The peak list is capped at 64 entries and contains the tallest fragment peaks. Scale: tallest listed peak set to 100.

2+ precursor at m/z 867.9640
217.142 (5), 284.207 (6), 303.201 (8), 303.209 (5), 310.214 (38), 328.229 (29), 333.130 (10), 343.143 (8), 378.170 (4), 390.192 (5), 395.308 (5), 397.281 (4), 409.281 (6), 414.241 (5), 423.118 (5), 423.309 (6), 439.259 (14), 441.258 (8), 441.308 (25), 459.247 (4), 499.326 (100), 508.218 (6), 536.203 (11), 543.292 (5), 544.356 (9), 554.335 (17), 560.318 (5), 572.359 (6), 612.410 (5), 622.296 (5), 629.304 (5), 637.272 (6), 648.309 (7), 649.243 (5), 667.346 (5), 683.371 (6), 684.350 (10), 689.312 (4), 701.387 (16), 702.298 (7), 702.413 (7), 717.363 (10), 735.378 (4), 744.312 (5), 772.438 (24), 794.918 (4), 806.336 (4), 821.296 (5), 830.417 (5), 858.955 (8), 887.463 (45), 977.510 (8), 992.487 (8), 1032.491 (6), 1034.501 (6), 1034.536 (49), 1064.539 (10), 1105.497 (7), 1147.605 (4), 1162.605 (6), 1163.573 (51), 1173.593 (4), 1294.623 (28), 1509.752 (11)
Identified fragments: 303.201 y3 | 499.326 y5 | 612.410 y6 | 772.438 y7 | 887.463 y8 | 1034.536 y9 | 1163.573 y10 | 1294.623 y11 | 328.229 b3 | 441.308 b4 | 572.359 b5 | 701.387 b6 | 310.214 b3-H2O | 554.335 b5-H2O | 683.371 b6-H2O | 1105.497 b9-H2O | 544.356 a5 | 858.955 p-H2O(2+) | 409.281 internal-LPVV
Possible sequences:
* LLTLMEFN(+0.98)C(+57.02)LPVVGK (0.99)
Formula: C79H131N17O22S2
Calculated mass: 1733.9096 Da
Intensity explained: 63%
Bond coverage: 9 of 14
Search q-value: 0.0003
Source protein: Uncharacterized protein (CHLRE_02g077200v5, A0A2K3E093)

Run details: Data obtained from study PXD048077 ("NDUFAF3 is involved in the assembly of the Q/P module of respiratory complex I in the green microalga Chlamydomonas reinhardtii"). Sample origin: Chlamydomonas reinhardtii. Conditions of this sample: material: purified mitochondria; extract: immunoprecipitation eluate. The proteins underwent trypsin digestion. The peptides were measured on Q Exactive.